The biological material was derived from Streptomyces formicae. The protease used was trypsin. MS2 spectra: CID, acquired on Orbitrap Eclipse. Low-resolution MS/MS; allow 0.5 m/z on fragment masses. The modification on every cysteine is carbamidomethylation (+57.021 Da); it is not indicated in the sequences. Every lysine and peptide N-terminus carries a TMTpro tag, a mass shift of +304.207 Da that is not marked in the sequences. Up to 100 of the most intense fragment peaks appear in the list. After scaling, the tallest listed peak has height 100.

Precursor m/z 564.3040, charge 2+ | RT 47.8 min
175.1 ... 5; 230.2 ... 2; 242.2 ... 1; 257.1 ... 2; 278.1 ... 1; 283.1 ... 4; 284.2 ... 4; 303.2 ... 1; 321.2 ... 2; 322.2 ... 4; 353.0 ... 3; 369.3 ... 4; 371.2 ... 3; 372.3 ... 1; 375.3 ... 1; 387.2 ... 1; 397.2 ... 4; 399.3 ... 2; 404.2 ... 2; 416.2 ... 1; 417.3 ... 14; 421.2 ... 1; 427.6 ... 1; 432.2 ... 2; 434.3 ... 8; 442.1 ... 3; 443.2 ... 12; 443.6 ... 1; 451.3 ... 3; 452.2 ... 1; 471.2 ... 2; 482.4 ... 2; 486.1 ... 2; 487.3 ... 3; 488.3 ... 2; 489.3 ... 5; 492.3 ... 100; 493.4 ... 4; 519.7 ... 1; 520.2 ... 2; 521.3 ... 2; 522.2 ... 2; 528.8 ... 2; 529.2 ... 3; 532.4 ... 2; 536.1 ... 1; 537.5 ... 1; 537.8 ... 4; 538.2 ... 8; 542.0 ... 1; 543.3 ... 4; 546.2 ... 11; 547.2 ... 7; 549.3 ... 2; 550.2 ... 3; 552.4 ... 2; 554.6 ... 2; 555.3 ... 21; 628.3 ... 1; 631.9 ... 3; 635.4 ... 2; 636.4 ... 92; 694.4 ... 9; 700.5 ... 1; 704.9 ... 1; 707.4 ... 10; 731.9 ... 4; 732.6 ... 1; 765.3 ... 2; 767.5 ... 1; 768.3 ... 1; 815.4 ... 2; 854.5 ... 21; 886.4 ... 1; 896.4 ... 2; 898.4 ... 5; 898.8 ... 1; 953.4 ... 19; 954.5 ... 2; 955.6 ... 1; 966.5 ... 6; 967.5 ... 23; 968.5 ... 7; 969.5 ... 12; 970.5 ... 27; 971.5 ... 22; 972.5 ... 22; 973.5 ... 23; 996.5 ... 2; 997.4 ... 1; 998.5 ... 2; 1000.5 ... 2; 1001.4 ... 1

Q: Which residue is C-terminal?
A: Arginine, i.e. R.

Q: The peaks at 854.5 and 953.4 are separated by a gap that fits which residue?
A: Observed 98.9, residue mass 99.1, matched to valine (V).

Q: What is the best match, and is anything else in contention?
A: ESDAFVR
P(correct): 99%

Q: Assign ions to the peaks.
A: y1 (175.1), y4 (492.3), y6 (694.4), b1 (434.3), b3 (636.4), b4 (707.4), b5 (854.5), b6 (953.4), y2-NH3 (257.1), y3-NH3 (404.2), precursor-H2O++ (555.3), b6 isotope (954.5)

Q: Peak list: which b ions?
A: b1, b3, b4, b5 and b6.

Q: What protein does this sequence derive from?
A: Glycogen debranching enzyme (KY5_6311c, A0A291QHX7), residues 50 to 56.

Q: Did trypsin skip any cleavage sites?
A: None.

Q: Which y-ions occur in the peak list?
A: y1, y4 and y6.